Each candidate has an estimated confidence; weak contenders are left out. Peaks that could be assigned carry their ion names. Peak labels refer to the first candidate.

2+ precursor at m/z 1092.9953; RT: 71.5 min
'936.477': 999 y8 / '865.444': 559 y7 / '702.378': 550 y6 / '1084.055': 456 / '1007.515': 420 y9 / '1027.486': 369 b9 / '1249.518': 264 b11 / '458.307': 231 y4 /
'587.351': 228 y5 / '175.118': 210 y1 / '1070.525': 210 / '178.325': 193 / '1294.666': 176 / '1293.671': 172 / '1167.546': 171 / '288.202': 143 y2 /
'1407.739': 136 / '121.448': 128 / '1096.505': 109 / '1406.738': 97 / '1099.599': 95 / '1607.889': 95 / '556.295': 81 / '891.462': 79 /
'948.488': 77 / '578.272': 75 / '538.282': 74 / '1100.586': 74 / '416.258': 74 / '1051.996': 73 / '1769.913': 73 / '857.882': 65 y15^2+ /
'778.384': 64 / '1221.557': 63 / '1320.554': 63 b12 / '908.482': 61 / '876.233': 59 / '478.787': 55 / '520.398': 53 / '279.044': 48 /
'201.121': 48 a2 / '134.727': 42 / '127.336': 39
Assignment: DLLEQYHGAC[Trioxidation]AAYDEGLIR - 85%; another sequence or form - 15%
Mods: trioxidation on C10
Mass error: -1.5 ppm
Intensity explained: 56%
Cleavages seen: 10 of 18
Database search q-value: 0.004
Stretches of unproven order: D1-E4, Q5-A9, G16-L17

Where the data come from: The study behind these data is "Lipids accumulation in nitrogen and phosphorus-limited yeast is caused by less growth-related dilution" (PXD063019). The study covers Yarrowia lipolytica and Rhodotorula toruloides. Recorded for this sample: strain: IFO0880; material: cells; method: label-free data-dependent acquisition, Orbitrap Fusion Lumos. Proteins were cut into peptides with trypsin. How were the ions fragmented? By HCD.